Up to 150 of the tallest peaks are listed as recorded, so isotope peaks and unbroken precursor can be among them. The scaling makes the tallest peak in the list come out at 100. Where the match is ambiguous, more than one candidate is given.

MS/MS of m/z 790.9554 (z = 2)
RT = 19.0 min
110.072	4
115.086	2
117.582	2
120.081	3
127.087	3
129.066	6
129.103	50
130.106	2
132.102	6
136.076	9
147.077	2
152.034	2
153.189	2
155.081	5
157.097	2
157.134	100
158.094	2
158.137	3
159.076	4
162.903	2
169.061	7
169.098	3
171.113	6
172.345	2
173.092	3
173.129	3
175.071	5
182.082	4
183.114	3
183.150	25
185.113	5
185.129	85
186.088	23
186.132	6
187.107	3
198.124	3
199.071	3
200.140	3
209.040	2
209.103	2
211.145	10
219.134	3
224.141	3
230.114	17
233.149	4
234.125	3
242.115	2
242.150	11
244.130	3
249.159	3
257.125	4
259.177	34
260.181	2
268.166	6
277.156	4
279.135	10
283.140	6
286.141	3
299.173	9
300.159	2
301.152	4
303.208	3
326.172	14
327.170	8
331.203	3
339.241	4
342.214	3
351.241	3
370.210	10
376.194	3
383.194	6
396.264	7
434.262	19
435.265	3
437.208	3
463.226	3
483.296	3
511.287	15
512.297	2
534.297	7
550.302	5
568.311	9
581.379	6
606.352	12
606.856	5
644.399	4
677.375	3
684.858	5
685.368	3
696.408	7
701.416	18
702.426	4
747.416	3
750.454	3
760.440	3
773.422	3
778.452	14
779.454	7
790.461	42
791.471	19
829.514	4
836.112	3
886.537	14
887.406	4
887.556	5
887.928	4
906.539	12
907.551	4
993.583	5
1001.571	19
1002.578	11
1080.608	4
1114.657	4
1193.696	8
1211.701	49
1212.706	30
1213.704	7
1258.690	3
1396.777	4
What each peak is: y1+ +L at 132.102, y2+ +S at 219.134, y4+ +KS at 434.262, y6+ +PI at 644.399, y7+ +G at 701.416, y8+ +K at 829.514, y9+ +G at 886.537, y10+ +D at 1001.571, y11+ +I at 1114.657, y12+ +P at 1211.701, y12++ at 606.352, y14+ +GQ at 1396.777, b2+ +AI at 185.129, b3+ +G at 242.150, b4+ +Q at 370.210, y12-H2O+ at 1193.696, b3-H2O+ at 224.141, a2+ at 157.134, a4+ at 342.214, int GP-CO at 127.087, int SS-CO at 147.077, int GP at 155.081, int GQ-CO at 158.094, int IG at 171.113, int SS at 175.071, int PI-CO at 183.150, int GQ at 186.088, int PI at 211.145, int GPI at 268.166, int GQP at 283.140, int IDG at 286.141, int IGQ at 299.173, int DGK at 301.152, int PID at 326.172, int PIK at 339.241, int PIDG at 383.194, int KGPI at 396.264, int PIDGK at 511.287, int PIDGKG at 568.311, a2+ 13C at 158.137, b2+ 13C at 186.132, y4+ 13C at 435.265, y12++ 13C at 606.856, y10+ 13C at 1002.578, y12+ 13C at 1212.706, y12+ 13C2 at 1213.704
Interpretation: AIGQPIDGKGPIKSSL (99%)
Mass error: +1.8 ppm | Backbone bonds with an ion: 12 of 15 | From protein: ATP synthase subunit alpha (atpA, A0A0K2G725) | Location: 110-125 | Organism: Nitrospira moscoviensis | Termini: one end was not made by the enzyme | Stretches of unproven order: A1-I2, P11-I12, K13-S14

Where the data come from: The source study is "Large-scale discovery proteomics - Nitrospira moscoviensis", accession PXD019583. The biological source of the sample is Nitrospira moscoviensis. Peptides were generated by digestion with chymotrypsin. Data were collected on Q Exactive.